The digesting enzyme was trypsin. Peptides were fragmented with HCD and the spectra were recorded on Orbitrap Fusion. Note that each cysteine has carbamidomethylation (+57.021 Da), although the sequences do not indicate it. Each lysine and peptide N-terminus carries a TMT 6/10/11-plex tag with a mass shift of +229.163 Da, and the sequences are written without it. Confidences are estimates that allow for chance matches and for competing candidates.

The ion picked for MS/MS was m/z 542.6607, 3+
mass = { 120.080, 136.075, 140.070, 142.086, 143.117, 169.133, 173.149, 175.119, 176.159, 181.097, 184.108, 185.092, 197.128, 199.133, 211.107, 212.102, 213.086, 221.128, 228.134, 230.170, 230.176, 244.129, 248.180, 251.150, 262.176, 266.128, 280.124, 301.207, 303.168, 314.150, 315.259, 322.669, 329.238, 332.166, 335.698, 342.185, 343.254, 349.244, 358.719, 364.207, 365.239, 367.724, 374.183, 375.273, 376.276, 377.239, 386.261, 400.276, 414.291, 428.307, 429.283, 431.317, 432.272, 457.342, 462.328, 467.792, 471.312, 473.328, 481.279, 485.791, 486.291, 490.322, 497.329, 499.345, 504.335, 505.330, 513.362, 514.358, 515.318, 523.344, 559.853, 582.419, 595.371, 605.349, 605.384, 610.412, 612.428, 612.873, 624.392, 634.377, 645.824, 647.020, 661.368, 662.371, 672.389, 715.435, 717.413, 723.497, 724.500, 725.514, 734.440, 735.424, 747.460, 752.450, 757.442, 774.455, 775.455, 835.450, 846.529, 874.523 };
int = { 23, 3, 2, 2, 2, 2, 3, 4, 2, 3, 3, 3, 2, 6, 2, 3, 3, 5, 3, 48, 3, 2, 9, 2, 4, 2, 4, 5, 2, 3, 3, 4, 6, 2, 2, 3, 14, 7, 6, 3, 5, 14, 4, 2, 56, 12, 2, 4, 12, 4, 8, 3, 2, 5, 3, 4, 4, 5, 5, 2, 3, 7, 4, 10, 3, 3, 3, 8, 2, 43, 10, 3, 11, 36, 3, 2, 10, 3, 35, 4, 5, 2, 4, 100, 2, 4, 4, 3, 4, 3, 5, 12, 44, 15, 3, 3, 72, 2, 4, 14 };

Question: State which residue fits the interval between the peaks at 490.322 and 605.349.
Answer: The separation is 115.027, consistent with aspartate (D) at residue mass 115.027.

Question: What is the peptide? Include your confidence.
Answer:
- FLDGLVQTFK (very high, 99%)

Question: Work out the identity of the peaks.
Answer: 120.080 is F immonium, 228.134 is internal VQ, 230.170 is tag ion, 262.176 is y(2)++, 349.244 is a(1), 367.724 is y(4)-H2O++, 376.276 is y(1), 377.239 is b(1), 462.328 is a(2), 490.322 is b(2), 505.330 is y(2)-H2O, 523.344 is y(2), 605.349 is b(3), 624.392 is y(3), 634.377 is a(4), 662.371 is b(4), 734.440 is y(4)-H2O, 735.424 is y(4)-NH3, 747.460 is a(5), 752.450 is y(4), 757.442 is b(5)-H2O, 775.455 is b(5), 846.529 is a(6), 874.523 is b(6)

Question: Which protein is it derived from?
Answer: protein-tyrosine-phosphatase (Ptpn3, A0ABK0L0K4), residues 158 to 167.

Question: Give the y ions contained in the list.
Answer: y1, y2, y3 and y4.

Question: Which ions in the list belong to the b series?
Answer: b1, b2, b3, b4, b5 and b6.